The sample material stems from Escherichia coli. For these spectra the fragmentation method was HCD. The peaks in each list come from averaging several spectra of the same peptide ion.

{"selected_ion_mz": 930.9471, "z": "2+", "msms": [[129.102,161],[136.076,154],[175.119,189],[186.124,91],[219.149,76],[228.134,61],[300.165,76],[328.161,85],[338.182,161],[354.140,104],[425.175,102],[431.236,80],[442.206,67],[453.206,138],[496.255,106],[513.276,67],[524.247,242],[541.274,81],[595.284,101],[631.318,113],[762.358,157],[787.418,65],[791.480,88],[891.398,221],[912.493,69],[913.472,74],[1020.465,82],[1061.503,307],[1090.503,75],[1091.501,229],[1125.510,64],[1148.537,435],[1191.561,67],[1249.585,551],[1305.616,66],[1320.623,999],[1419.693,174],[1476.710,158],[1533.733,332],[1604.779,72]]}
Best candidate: AANAGGVATSGLEMAQ(deam)NAAR, 98%
Mods: deamidation on Q16
Formula: C74H125N25O29S
Monoisotopic mass: 1859.8796 Da
Bonds covered: 13 of 19
Protein: NADP-specific glutamate dehydrogenase (gdhA, P00370)
Residues: 371-390
Taxon: Escherichia coli
Order not fixed by the main ion series: A1-N3, G11-L12, A15-Q16, N17-A19
Ions assigned: 175.119: y1 | 228.134: internal-GVA | 300.165: y3-NH3 | 328.161: b4 | 425.175: b6-NH3 | 431.236: y4 | 442.206: b6 | 513.276: a7 | 524.247: b7-NH3 | 541.274: b7 | 595.284: b8-NH3 | 631.318: y6 | 762.358: y7 | 891.398: y8 | 1061.503: y10 | 1148.537: y11 | 1249.585: y12 | 1320.623: y13 | 1419.693: y14 | 1476.710: y15 | 1533.733: y16 | 1604.779: y17